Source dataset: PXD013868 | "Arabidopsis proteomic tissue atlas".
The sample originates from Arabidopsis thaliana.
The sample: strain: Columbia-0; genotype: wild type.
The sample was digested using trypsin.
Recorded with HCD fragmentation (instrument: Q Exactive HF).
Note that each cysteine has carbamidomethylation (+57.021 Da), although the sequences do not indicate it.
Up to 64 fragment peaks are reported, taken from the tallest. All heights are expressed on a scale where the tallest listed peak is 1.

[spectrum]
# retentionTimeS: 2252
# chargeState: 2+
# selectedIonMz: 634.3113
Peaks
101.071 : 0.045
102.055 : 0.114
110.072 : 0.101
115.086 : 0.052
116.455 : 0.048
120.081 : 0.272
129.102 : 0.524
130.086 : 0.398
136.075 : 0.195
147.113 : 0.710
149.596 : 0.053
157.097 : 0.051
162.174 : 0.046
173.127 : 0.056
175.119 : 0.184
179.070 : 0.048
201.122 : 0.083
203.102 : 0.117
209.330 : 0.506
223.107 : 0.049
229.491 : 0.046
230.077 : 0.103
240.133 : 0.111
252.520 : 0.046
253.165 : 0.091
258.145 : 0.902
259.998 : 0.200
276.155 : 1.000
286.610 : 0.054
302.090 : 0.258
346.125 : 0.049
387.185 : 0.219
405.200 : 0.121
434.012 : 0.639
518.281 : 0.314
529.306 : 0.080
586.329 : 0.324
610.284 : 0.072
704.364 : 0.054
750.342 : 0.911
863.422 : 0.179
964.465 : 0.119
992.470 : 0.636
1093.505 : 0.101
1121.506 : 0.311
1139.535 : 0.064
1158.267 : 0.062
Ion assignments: 276.155 [y2]; 750.342 [b6]; 258.145 [y2-H2O]; 147.113 [y1]; 992.470 [b8]; 129.102 [y1-H2O]; 130.086 [y1-NH3]; 518.281 [y4]; 1121.506 [b9]; 387.185 [y3-H2O]; 136.075 [Imm-Y]; 863.422 [b7]; 405.200 [y3]; 102.055 [Imm-E]; 253.165 [b2-NH3]
Candidates, best first:
#1 IRYSDDIEEK	highly likely
PTMs: none
Molecular formula: C54H86N14O21
Error: -0.9 ppm
Explained intensity: 62%
Backbone bonds with an ion: 4 of 9
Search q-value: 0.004
Protein match: Uncharacterized protein (At2g36885, A0A178VR20)
Protein positions: 150-159
Residues the ladder does not order: I1-D6